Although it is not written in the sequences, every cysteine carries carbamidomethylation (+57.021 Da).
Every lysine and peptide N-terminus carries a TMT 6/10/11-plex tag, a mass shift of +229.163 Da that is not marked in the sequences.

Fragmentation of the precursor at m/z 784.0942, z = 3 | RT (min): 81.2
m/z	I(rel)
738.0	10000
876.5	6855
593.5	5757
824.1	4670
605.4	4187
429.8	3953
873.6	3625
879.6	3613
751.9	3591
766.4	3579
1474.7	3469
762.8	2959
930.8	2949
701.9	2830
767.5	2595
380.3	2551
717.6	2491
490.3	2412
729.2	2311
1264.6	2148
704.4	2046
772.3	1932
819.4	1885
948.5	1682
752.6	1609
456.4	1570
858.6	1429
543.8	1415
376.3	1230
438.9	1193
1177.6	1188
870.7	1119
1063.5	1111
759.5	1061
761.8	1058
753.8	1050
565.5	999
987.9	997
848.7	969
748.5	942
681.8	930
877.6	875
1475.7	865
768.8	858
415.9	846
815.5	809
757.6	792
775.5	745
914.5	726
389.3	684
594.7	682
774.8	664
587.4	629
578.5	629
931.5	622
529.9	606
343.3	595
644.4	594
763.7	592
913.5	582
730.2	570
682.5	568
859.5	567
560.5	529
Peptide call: LLHPSVPISNDEDVDNK
Confidence: very high
Mass error: +1.1 ppm
Share of listed intensity explained: 67%
Cleavages seen: 14 of 16
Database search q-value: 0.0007
Species: Homo sapiens
Neutral mass: 2349.261 Da
Specificity: one end was not made by the enzyme
Residues whose order the peaks leave open: P4-S5, P7-I8
Fragment assignments: {"343.3": "b1", "376.3": "y1", "389.3": "b5++", "438.9": "b6++", "456.4": "b2", "490.3": "y2", "543.8": "b8++", "565.5": "a3", "578.5": "b9-H2O++", "593.5": "b3", "605.4": "y3", "644.4": "b10++", "701.9": "b11++", "704.4": "y4", "738.0": "y11++", "757.6": "b12-H2O++", "759.5": "b5-H2O", "766.4": "b12++", "819.4": "y5", "824.1": "b13++", "858.6": "b6-H2O", "859.5": "b6-H2O M+1", "870.7": "y14-H2O++", "873.6": "b14++", "876.5": "b6", "877.6": "b6 M+1", "879.6": "y14++", "930.8": "b15++", "948.5": "y6", "987.9": "b16++", "1063.5": "y7", "1177.6": "y8", "1264.6": "y9", "1474.7": "y11", "1475.7": "y11 M+1"}

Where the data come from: Sample source (organism): Homo sapiens. The sample: run type: fraction series; strain: Jurkat; material: cells; health: T-cell acute lymphoblastic leukemia cell line; time: 4 hours; tmt channels: vehicle (DMSO) x3, ALV1 1 µM, ALV2 1 µM; fraction: 6. Digestion protease: trypsin. Mass spectrometer Orbitrap Fusion Lumos, fragmentation CID. Fragment tolerance: 0.5 m/z.